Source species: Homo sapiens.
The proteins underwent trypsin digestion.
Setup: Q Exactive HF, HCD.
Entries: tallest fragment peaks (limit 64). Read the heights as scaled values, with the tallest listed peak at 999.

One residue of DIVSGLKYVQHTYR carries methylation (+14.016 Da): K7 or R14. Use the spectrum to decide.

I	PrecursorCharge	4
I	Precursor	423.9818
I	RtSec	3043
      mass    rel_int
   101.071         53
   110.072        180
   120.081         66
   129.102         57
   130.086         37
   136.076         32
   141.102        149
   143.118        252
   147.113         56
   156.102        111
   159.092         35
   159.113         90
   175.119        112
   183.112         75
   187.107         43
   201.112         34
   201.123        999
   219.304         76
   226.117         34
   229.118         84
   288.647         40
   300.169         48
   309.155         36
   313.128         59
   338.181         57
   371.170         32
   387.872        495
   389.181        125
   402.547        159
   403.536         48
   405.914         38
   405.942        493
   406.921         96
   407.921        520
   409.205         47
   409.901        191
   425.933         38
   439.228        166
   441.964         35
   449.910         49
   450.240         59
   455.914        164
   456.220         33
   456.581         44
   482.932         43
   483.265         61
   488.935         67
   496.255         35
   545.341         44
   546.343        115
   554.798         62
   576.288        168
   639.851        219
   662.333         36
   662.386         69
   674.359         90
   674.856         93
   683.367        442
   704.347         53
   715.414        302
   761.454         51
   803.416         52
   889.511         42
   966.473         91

With the modification on K7 there is a fit to y1 at 175.119, y3 at 439.228 and y4 at 576.288; with it on R14 there is not. The position is K7, as in DIVSGLK[+14.0157]YVQHTYR.

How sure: 90%
Matched peaks:
mz,ion
101.071,imm(Q)
110.072,imm(H)
136.076,imm(Y)
159.113,VS-CO internal
175.119,y1
187.107,VS internal
201.123,a2
229.118,b2
288.647,y4++
338.181,y2
439.228,y3
455.914,y11+++
488.935,y12+++
554.798,y8++
576.288,y4
639.851,y10++
674.359,y11-H2O++
674.856,y11-NH3++
683.367,y11++
704.347,y5
803.416,y6
966.473,y7